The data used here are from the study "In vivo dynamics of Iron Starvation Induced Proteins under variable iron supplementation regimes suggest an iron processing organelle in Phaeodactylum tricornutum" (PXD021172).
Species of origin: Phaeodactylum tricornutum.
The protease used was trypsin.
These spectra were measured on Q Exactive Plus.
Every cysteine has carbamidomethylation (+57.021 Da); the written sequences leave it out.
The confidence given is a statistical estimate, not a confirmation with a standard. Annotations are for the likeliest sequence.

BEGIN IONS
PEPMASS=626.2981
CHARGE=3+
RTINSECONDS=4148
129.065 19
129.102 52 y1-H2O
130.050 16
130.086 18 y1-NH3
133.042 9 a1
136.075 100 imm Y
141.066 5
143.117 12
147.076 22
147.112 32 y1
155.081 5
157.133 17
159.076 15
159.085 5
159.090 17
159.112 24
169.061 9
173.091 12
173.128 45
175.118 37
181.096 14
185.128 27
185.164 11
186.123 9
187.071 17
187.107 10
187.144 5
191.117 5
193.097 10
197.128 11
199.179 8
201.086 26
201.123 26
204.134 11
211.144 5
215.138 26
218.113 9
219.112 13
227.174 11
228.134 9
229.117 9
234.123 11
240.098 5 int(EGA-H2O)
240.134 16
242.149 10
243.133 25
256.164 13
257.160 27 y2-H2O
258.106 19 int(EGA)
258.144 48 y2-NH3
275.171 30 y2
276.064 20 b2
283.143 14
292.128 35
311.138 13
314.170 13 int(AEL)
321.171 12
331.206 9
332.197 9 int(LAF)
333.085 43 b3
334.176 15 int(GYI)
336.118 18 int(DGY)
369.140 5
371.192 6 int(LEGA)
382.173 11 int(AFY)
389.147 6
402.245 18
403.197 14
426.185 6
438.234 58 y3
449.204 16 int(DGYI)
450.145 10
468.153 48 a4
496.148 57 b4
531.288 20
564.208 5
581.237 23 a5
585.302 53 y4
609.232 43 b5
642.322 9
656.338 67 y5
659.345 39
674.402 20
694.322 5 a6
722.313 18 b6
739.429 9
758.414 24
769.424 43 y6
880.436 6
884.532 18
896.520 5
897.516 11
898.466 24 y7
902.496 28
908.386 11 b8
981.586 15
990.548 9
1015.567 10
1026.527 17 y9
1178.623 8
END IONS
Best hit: CDGYILEGAELAFYQK (99%)
Mods: only the fixed ones
Elemental formula: C85H125N19O27S
Calculated monoisotopic mass: 1875.8713 Da
Explained intensity: 49%
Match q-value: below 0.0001
Species: Phaeodactylum tricornutum